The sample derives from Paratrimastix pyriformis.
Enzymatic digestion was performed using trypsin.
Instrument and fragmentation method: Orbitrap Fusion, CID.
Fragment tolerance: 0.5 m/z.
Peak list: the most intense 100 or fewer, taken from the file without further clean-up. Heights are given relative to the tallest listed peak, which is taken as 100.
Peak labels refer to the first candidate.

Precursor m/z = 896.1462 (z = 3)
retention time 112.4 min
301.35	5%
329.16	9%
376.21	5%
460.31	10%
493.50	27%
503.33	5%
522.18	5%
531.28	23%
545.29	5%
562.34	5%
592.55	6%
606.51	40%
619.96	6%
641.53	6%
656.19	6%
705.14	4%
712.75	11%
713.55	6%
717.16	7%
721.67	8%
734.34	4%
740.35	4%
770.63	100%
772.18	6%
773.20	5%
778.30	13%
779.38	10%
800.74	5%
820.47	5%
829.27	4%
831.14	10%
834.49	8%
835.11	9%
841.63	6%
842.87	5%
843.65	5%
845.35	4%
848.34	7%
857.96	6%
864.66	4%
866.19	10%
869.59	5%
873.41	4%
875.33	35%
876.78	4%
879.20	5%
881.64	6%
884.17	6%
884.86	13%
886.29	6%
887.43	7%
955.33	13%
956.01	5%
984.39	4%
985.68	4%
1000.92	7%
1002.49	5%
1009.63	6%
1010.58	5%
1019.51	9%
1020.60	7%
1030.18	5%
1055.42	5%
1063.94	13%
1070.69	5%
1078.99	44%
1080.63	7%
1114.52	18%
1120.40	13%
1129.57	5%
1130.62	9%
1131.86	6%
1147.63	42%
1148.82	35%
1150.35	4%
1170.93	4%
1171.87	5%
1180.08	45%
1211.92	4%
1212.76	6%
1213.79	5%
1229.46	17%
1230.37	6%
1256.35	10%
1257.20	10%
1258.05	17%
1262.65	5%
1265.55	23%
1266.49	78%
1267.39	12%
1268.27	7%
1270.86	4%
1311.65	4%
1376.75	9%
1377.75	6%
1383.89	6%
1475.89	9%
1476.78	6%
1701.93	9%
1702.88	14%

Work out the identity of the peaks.
b10^2 at 770.63 | y18^2 at 1180.08 | y16^2 at 1078.99 | y9 at 1147.63 | b7^2 at 606.51 | y9 isotope at 1148.82 | b5^2 at 493.50 | b3 at 531.28 | y17^2 at 1114.52 | y6 at 778.30 | b13^2 at 955.33 | b16^2 at 1120.40 | b15^2 at 1063.94 | b9^2 at 712.75 | b2 at 460.31 | y9-NH3 at 1130.62 | b1 at 329.16 | y11 at 1376.75 | y12 at 1475.89 | y8 at 1019.51 | y14 at 1701.93 | b11^2 at 834.49 | y8 isotope at 1020.60 | y12 isotope at 1476.78 | y11 isotope at 1377.75 | y15^2 at 1030.18 | y10 at 1262.65 | y8-NH3 at 1002.49 | a3 at 503.33 | y7-H2O at 873.41 | b5 at 985.68

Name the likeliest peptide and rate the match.
(tmt)-VMAPK(tmt)PEVNDQQLGC(cam)LWSR [confident, 99%]

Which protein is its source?
66 kDa stress protein (PAPYR_7078, A0ABQ8UDW7), residues 274 to 292.

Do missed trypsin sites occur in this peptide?
There are none.

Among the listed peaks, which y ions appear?
y6, y8, y9, y10, y11, y12, y14, y15, y16, y17 and y18.

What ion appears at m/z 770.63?
At m/z 770.63: b10^2, corresponding to the first 10 residues (VMAPKPEVND), charge 2+.